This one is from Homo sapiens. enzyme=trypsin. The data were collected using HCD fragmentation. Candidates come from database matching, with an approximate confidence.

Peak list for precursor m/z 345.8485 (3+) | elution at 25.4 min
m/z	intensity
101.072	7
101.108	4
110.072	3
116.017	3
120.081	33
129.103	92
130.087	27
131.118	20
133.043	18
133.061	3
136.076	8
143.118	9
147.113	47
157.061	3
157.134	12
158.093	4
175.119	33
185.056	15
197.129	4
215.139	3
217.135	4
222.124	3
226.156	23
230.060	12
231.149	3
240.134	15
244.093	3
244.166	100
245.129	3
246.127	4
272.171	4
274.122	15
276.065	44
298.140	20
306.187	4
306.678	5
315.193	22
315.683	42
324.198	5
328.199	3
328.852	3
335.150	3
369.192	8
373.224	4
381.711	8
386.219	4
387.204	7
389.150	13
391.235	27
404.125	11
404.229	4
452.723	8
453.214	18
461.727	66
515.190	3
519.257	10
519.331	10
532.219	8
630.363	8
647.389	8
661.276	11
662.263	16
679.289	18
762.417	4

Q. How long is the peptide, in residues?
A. It contains 8 residues.

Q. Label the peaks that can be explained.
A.
244.166: y(2)
129.103: y(1)-H2O
461.727: y(7)++
147.113: y(1)
276.065: C[Carbamidomethyl]D internal
315.683: y(5)-NH3++
120.081: F immonium
130.087: y(1)-NH3
391.235: y(3)
226.156: y(2)-H2O
453.214: y(7)-NH3++
133.043: C(cam) immonium
274.122: b(2)
389.150: b(3)
404.125: C[Carbamidomethyl]DQ internal
519.257: DQKF internal
519.331: y(4)
452.723: y(7)-H2O++
381.711: y(6)++
532.219: C[Carbamidomethyl]DQK internal
647.389: y(5)
630.363: y(5)-NH3
101.072: Q immonium
324.198: y(5)++
246.127: a(2)
762.417: y(6)
404.229: QKF internal
373.224: y(3)-H2O
101.108: K immonium
217.135: FP-CO internal
245.129: FP internal
244.093: DQ internal

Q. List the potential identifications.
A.
#1 LC[Carbamidomethyl]DQKFPK (secure, 99%)